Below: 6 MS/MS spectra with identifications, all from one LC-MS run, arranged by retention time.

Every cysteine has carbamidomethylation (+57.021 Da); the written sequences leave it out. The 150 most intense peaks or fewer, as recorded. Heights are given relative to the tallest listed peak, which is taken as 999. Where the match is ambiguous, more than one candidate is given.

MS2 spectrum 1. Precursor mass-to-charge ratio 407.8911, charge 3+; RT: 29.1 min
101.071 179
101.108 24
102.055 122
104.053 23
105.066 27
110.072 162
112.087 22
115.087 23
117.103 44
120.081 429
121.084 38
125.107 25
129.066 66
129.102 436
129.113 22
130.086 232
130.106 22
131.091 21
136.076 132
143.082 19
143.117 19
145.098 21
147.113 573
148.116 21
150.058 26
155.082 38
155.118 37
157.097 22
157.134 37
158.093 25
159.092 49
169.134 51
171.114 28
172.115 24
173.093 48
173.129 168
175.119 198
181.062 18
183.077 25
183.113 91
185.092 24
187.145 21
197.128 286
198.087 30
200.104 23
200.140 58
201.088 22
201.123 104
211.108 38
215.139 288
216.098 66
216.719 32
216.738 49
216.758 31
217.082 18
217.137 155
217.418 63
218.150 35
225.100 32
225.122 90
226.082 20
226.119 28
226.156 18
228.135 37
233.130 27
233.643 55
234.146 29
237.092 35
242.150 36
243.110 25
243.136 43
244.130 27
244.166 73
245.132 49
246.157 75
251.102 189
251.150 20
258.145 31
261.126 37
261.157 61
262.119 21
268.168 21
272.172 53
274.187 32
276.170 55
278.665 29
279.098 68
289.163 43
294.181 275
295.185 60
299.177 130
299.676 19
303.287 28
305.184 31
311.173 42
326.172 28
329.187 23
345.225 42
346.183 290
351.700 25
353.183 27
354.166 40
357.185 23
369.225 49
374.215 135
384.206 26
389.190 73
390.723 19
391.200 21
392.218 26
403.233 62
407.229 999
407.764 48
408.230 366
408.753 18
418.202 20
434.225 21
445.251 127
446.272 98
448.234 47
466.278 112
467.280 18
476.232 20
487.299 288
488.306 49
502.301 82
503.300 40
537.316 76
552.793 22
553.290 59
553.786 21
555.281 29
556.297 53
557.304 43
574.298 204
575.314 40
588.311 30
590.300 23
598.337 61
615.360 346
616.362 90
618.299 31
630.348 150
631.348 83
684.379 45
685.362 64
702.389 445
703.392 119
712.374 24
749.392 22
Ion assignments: 147.113 [y1 +K]; 218.150 [y2 +A]; 305.184 [y3 +S]; 434.225 [y4 +E]; 630.348 [y6 +PV]; 384.206 [y7^2 +H]; 228.135 [b2 +VQ]; 129.102 [y1-H2O]; 130.086 [y1-NH3]; 201.123 [y2-NH3]; 258.145 [y5-H2O^2]; 749.392 [y7-H2O]; 552.793 [y10-H2O^2]; 553.290 [y10-NH3^2]; 211.108 [b2-NH3]; 200.140 [a2]; 101.071 [imm Q]; 101.108 [imm K]; 102.055 [imm E]; 110.072 [imm H]; 130.106 [y1-H2O isotope]; 131.091 [y1-NH3 isotope]; 148.116 [y1 isotope]; 553.786 [y10-NH3^2 isotope]; 631.348 [y6 isotope]
Possible identities:
1. VQNIHPVESAK, probability 99%
Intensity explained: 21%
Species: Homo sapiens
Observed mass: 1220.651 Da

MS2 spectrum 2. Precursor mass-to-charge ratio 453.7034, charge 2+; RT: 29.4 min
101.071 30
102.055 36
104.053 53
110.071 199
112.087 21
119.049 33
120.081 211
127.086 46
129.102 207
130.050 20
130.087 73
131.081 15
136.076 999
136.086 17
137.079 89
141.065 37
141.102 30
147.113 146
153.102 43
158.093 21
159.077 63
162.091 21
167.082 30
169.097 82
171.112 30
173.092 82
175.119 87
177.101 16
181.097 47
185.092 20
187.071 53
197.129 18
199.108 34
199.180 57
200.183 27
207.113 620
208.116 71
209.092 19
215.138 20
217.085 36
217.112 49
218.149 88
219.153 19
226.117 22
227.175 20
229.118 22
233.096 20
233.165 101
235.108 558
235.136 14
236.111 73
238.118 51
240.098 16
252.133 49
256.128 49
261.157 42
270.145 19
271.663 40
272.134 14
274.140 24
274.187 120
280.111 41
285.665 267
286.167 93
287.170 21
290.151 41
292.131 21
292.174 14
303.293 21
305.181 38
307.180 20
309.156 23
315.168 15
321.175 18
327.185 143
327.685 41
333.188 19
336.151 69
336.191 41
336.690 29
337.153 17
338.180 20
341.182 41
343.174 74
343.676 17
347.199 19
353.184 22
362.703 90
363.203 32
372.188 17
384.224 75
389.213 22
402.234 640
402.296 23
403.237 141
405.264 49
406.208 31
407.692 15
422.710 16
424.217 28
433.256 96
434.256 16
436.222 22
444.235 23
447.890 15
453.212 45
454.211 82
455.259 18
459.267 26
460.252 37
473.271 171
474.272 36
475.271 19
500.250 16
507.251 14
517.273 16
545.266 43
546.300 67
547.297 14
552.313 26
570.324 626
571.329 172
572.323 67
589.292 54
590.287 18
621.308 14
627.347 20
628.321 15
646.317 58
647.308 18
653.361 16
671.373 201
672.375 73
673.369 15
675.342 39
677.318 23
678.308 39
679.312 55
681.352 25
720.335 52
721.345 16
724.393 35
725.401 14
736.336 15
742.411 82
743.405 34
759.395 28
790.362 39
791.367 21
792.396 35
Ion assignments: 175.119 [y1 +R]; 274.187 [y2 +V]; 389.213 [y3 +D]; 460.252 [y4 +A]; 589.292 [y5 +E]; 720.335 [y6 +M]; 187.071 [b2 +GE]; 158.093 [y1-NH3]; 372.188 [y3-NH3]; 159.077 [a2]; 102.055 [imm E]; 104.053 [imm M]; 112.087 [imm R-NH3]
Possible identities:
1. GEMEADVR, probability 90%
Intensity explained: 6%
Species: Homo sapiens
Observed mass: 905.392 Da
Looks chimeric with: YATPAPSAK (2+, m/z 453.24): 147.113 [y1]; 218.149 [y2]; 235.108 [b2]; 305.181 [y3]; 402.234 [y4]; 473.271 [y5]; 570.324 [y6]; 671.373 [y7]; 742.411 [y8]

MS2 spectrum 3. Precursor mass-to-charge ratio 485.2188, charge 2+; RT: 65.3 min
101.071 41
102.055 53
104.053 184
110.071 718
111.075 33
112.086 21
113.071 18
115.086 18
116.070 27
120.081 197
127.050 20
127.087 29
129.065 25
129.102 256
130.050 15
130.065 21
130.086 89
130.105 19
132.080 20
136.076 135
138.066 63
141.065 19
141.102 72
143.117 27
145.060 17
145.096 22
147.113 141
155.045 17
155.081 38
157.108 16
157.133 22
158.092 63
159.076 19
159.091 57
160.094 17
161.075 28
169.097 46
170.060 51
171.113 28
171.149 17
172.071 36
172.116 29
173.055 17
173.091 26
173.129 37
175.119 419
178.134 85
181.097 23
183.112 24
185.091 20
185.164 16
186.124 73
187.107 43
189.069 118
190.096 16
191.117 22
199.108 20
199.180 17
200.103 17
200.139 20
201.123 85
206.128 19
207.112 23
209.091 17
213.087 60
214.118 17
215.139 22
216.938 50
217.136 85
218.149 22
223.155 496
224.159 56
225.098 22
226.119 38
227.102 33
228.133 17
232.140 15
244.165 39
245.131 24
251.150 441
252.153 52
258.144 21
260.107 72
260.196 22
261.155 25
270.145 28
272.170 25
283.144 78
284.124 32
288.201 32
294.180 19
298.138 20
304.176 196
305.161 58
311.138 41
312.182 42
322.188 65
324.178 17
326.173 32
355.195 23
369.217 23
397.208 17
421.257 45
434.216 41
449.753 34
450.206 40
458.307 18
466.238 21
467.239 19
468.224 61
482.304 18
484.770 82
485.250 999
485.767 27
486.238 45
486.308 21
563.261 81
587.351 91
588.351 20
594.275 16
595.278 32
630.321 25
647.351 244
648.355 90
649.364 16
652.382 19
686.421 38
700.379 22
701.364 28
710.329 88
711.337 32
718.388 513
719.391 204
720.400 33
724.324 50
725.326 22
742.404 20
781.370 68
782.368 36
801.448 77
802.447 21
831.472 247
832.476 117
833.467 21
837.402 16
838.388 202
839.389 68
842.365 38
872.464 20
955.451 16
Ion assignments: 175.119 [y1 +R]; 434.216 [y3 +CV]; 563.261 [y4 +E]; 710.329 [y5 +F]; 781.370 [y6 +A]; 838.388 [y7 +G]; 189.069 [b2 +MG]; 260.107 [b3 +A]; 157.108 [y1-H2O]; 158.092 [y1-NH3]; 161.075 [a2]; 102.055 [imm E]; 104.053 [imm M]; 112.086 [imm R-NH3]; 120.081 [imm F]; 711.337 [y5 isotope]; 782.368 [y6 isotope]; 839.389 [y7 isotope]
Possible identities:
1. MGAFECVR, probability 99%
Intensity explained: 17%
Species: Homo sapiens
Observed mass: 968.423 Da
Looks chimeric with: HLAPEVFR (2+, m/z 484.77): 251.150 [b2]; 322.188 [b3]; 421.257 [y3]; 647.351 [b6]; 718.388 [y6]; 831.472 [y7]

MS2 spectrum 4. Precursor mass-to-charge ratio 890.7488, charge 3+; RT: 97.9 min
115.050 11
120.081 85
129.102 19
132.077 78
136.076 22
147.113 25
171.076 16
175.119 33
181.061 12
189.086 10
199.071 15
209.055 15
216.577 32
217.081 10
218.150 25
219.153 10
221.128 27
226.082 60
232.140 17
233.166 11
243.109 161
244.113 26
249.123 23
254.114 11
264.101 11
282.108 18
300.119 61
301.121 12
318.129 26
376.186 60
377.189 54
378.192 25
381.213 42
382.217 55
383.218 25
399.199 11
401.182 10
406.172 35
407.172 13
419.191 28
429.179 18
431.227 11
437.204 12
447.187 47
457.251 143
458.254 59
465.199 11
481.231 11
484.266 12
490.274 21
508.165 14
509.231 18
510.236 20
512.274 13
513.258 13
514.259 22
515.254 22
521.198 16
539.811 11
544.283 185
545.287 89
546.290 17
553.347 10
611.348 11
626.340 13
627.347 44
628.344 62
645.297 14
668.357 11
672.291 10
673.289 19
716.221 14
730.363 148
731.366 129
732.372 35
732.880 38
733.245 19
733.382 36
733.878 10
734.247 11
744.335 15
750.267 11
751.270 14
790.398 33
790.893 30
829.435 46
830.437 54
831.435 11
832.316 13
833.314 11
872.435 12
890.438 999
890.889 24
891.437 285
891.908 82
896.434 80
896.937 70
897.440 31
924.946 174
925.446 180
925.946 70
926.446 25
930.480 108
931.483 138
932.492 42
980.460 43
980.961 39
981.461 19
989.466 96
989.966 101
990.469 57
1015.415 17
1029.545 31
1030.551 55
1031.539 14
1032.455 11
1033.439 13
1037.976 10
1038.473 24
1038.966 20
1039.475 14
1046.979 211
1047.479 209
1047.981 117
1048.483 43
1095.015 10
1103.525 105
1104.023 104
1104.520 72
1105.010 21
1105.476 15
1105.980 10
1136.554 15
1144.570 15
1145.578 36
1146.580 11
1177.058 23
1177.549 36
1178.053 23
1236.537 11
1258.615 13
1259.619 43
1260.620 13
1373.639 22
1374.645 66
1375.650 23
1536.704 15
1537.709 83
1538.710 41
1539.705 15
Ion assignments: 175.119 [y1 +R]; 484.266 [y4 +HAT]; 490.274 [y8^2]; 539.811 [y9^2 +V]; 668.357 [y11^2 +QE]; 732.880 [y12^2 +E]; 790.398 [y13^2 +D]; 896.434 [y15^2 +PD]; 924.946 [y16^2 +G]; 989.466 [y17^2 +E]; 1046.979 [y18^2 +D]; 1103.525 [y19^2 +L]; 1177.058 [y20^2 +F]; 217.081 [b2 +ES]; 318.129 [b3 +T]; 465.199 [b4 +F]; 980.460 [y17-H2O^2]; 1037.976 [y18-H2O^2]; 1038.473 [y18-NH3^2]; 1095.015 [y19-NH3^2]; 199.071 [b2-H2O]; 300.119 [b3-H2O]; 447.187 [b4-H2O]; 189.086 [a2]; 437.204 [a4]; 376.186 [int(FLD)]; 120.081 [imm F]; 301.121 [b3-H2O isotope]; 733.382 [y12^2 isotope]; 733.878 [y12^2 2nd isotope]; 790.893 [y13^2 isotope]; 896.937 [y15^2 isotope]; 897.440 [y15^2 2nd isotope]; 925.446 [y16^2 isotope]; 925.946 [y16^2 2nd isotope]; 926.446 [y16^2 3rd isotope]; 980.961 [y17-H2O^2 isotope]; 981.461 [y17-H2O^2 2nd isotope]; 989.966 [y17^2 isotope]; 990.469 [y17^2 2nd isotope]; 1038.966 [y18-NH3^2 isotope]; 1039.475 [y18-NH3^2 2nd isotope]; 1047.479 [y18^2 isotope]; 1047.981 [y18^2 2nd isotope]; 1048.483 [y18^2 3rd isotope]; 1104.023 [y19^2 isotope]; 1104.520 [y19^2 2nd isotope]
Possible identities:
1. ESTFLDEGPDDEQEVPLREHATR, probability 99%
Intensity explained: 35%
Species: Homo sapiens
Observed mass: 2669.225 Da
Looks chimeric with: NQYDNDVTVWSPQGR (2+, m/z 889.91): 232.140 [y2]; 243.109 [b2]; 406.172 [b3]; 457.251 [y4]; 521.198 [b4]; 544.283 [y5]; 730.363 [y6]; 750.267 [b6]; 829.435 [y7]; 930.480 [y8]; 1029.545 [y9]; 1144.570 [y10]; 1258.615 [y11]; 1373.639 [y12]; 1536.704 [y13]

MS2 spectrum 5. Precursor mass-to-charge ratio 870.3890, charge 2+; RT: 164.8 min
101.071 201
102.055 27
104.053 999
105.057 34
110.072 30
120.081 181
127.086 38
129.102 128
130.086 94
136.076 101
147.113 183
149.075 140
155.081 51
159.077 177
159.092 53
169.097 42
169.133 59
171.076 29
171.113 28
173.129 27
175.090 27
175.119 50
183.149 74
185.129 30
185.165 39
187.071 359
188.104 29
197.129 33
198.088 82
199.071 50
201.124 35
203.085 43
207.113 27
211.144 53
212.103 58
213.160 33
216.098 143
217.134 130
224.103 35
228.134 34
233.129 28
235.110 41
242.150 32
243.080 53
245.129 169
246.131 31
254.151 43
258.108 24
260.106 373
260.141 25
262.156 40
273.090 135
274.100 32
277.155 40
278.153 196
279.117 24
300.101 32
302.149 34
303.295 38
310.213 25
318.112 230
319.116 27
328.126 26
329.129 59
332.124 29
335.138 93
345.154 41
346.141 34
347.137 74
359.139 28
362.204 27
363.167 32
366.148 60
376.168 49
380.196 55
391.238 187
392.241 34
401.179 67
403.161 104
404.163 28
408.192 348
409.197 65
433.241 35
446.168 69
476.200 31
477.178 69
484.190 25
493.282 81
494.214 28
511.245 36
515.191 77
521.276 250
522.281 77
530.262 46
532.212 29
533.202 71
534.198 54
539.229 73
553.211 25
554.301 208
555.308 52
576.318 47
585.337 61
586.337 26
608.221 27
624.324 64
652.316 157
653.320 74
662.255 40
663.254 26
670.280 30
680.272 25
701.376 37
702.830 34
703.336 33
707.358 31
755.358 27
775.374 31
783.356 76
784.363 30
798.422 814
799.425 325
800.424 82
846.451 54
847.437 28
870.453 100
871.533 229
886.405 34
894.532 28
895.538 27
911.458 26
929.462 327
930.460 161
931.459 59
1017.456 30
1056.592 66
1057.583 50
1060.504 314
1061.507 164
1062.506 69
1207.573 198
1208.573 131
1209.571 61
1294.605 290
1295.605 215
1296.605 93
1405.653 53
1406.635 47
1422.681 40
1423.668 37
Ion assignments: 147.113 [y1 +K]; 278.153 [y2 +M]; 391.238 [y3 +L]; 554.301 [y4 +Y]; 701.376 [y5 +F]; 798.422 [y6 +P]; 929.462 [y7 +M]; 1060.504 [y8 +M]; 1207.573 [y9 +F]; 1294.605 [y10 +S]; 187.071 [b2 +DA]; 318.112 [b3 +M]; 446.168 [b4 +Q]; 533.202 [b5 +S]; 680.272 [b6 +F]; 129.102 [y1-H2O]; 130.086 [y1-NH3]; 260.141 [y2-H2O]; 702.830 [y11-H2O^2]; 300.101 [b3-H2O]; 515.191 [b5-H2O]; 662.255 [b6-H2O]; 159.077 [a2]; 175.090 [int(AM-CO)]; 188.104 [int(QS-CO)]; 198.088 [int(QS-H2O)]; 203.085 [int(AM)]; 207.113 [int(SF-CO)]; 216.098 [int(QS)]; 217.134 [int(PF-CO)]; 235.110 [int(SF)]; 245.129 [int(PF)]; 260.106 [int(MQ)]; 277.155 [int(YL)]; 279.117 [int(FM)]; 329.129 [int(MQS-H2O)]; 345.154 [int(QSF-H2O)]; 347.137 [int(MQS)]; 363.167 [int(QSF)]; 366.148 [int(SFM)]; 376.168 [int(MPF)]; 408.192 [int(PFY)]; 521.276 [int(PFYL)]; 539.229 [int(MPFY)]; 652.316 [int(PFYLM)]; 101.071 [imm Q]; 104.053 [imm M]; 120.081 [imm F]; 136.076 [imm Y]; 105.057 [imm M isotope]; 246.131 [int(PF) isotope]; 319.116 [b3 isotope]; 392.241 [y3 isotope]; 409.197 [int(PFY) isotope]; 522.281 [int(PFYL) isotope]; 555.308 [y4 isotope]; 653.320 [int(PFYLM) isotope]; 663.254 [b6-H2O isotope]; 703.336 [y11-H2O^2 isotope]; 799.425 [y6 isotope]; 800.424 [y6 2nd isotope]; 930.460 [y7 isotope]; 931.459 [y7 2nd isotope]; 1061.507 [y8 isotope]; 1062.506 [y8 2nd isotope]; 1208.573 [y9 isotope]; 1209.571 [y9 2nd isotope]; 1295.605 [y10 isotope]; 1296.605 [y10 2nd isotope]
Possible identities:
1. DAMQSFMMPFYLMK, probability 99%
Intensity explained: 72%
Species: Homo sapiens
Observed mass: 1738.763 Da

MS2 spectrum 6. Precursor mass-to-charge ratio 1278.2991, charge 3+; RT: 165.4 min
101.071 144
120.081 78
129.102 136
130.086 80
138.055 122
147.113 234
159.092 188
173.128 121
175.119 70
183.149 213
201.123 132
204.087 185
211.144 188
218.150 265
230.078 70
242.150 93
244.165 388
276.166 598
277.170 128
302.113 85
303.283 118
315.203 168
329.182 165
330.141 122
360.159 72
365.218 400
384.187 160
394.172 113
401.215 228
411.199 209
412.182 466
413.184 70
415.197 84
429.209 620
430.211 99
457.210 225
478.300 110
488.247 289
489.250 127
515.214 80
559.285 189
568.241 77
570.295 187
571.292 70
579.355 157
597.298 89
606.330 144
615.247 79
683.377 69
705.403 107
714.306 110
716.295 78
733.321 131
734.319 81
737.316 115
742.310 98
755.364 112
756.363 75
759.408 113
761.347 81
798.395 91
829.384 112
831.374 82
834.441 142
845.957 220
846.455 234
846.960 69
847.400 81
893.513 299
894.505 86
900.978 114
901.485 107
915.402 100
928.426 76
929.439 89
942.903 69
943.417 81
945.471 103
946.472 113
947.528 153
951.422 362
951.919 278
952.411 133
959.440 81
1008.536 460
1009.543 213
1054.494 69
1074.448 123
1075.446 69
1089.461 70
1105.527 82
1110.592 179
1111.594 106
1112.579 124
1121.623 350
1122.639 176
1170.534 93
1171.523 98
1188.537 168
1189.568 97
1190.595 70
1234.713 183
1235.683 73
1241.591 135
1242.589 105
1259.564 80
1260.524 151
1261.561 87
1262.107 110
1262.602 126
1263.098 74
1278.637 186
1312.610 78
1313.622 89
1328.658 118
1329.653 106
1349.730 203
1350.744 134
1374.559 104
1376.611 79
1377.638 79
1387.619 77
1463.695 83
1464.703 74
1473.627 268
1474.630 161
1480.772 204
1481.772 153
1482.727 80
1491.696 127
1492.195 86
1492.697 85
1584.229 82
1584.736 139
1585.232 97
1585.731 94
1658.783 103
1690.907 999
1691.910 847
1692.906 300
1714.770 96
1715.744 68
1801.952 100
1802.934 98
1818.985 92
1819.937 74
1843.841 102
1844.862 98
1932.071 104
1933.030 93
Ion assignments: 147.113 [y1 +K]; 218.150 [y2 +A]; 365.218 [y3 +F]; 478.300 [y4 +L]; 579.355 [y5 +T]; 893.513 [y8 +SNL]; 1008.536 [y9 +D]; 1121.623 [y10 +L]; 1234.713 [y11 +L]; 1349.730 [y12 +D]; 1480.772 [y13 +M]; 1690.907 [y15 +PI]; 845.957 [y15^2]; 1818.985 [y16 +Q]; 1932.071 [y17 +L]; 330.141 [b4]; 429.209 [b5 +V]; 597.298 [b7 +PA]; 755.364 [b9 +SA]; 915.402 [b10 +C]; 1089.461 [b12 +SS]; 1188.537 [b13 +V]; 1259.564 [b14 +A]; 1387.619 [b15 +Q]; 129.102 [y1-H2O]; 130.086 [y1-NH3]; 201.123 [y2-NH3]; 1801.952 [y16-NH3]; 900.978 [y16-H2O^2]; 411.199 [b5-H2O]; 412.182 [b5-NH3]; 1170.534 [b13-H2O]; 1171.523 [b13-NH3]; 401.215 [a5]; 183.149 [int(PI-CO)]; 211.144 [int(PI)]; 230.078 [int(DN)]; 242.150 [int(LQ)]; 360.159 [int(IMD)]; 457.210 [int(PIMD)]; 570.295 [int(PIMDL)]; 683.377 [int(PIMDLL)]; 101.071 [imm Q]; 120.081 [imm F]; 413.184 [b5-NH3 isotope]; 430.211 [b5 isotope]; 756.363 [b9 isotope]; 846.455 [y15^2 isotope]; 846.960 [y15^2 2nd isotope]; 901.485 [y16-H2O^2 isotope]; 1009.543 [y9 isotope]; 1350.744 [y12 isotope]; 1481.772 [y13 isotope]; 1691.910 [y15 isotope]; 1692.906 [y15 2nd isotope]
Possible identities:
1. GTGNVPASACSSVAQDADNVLQPIMDLLDSNLTLFAK, probability 99%
Intensity explained: 48%
Species: Homo sapiens
Observed mass: 3831.875 Da
Looks chimeric with: SIQYTDAGEYICTASNTIGQDSQSMYLEVQYAPK (3+, m/z 1277.92): 244.165 [y2]; 315.203 [y3]; 329.182 [b3]; 834.441 [y7]; 1328.658 [y11]; 1658.783 [y14]

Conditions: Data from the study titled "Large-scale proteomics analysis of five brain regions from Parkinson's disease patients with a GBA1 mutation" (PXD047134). Sample from Homo sapiens. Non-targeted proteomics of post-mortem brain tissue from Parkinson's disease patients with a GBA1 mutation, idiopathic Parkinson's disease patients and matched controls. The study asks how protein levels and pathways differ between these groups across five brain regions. Experimental condition: material: brain tissue; clinical group: idiopathic Parkinson's disease. The digesting enzyme was trypsin. Fragmentation by HCD; spectra measured on Q Exactive HF.